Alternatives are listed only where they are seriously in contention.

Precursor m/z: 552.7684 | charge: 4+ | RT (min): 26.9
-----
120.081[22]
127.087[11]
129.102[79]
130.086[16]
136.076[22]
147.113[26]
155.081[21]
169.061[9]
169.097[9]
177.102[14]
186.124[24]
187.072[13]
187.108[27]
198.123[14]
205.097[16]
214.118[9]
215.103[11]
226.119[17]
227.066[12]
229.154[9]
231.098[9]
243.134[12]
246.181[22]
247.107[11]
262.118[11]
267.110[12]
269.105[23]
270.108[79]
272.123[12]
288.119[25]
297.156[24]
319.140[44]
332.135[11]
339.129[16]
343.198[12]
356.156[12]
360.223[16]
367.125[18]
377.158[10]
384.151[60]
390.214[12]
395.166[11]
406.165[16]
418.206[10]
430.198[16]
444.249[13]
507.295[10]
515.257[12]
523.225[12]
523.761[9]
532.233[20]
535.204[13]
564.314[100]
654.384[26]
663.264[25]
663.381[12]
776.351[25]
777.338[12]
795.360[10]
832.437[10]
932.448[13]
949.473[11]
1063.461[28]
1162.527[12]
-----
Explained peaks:
564.314  y5
129.102  y1-H2O
270.108  int PGD
384.151  int PGDN
319.140  int GFN
1063.461  b9
147.113  y1
776.351  b6
663.264  b5
288.119  int TEG
269.105  b2
120.081  imm F
246.181  y2
532.233  b9++
430.198  b7-H2O++
360.223  y3
406.165  b3
130.086  y1-NH3
535.204  b4
932.448  y9-NH3
1162.527  b10
523.225  b9-H2O++
343.198  y3-NH3
663.381  y6
515.257  y10-NH3++
395.166  int HEQ
949.473  y9
332.135  b5++
507.295  y4
377.158  int HEQ-H2O
418.206  int NVGF
229.154  y2-NH3
523.761  y10++
First choice: MHHEQLTEGVPGDNVGFNVK 0.99
Modifications: none; Chemical formula: C95H146N28O31S; Precursor error: +0.7 ppm; Stretches of unproven order: M1-H2, T7-G9, G12-N14

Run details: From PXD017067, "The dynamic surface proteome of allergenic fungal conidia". Recorded for this sample: organism: Alternaria alternata; material: resting conidia. Digestion: trypsin. Data were collected on Q Exactive.